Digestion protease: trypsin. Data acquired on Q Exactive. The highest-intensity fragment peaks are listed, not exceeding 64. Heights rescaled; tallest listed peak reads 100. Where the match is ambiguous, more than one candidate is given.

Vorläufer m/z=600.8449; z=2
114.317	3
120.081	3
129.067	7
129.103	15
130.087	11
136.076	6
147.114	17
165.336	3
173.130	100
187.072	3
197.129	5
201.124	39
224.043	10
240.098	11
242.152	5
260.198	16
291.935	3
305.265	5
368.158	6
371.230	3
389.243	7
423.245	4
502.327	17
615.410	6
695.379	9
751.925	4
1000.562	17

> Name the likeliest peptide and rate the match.
SLEQQILELK
Conf.: almost certain
Lower-ranked matches: nothing close

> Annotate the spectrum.
129.103 y1-18, 130.087 y1-17, 147.114 y1, 173.130 a2, 201.124 b2, 242.152 internal QI, 260.198 y2, 371.230 y3-18, 389.243 y3, 502.327 y4, 615.410 y5, 1000.562 y8

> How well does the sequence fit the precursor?
The mass error is -0.8 ppm, as the calculated m/z is 600.8454.

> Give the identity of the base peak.
The ion at m/z 173.130 is a2, corresponding to the first 2 residues (SL), charge 1+, minus CO.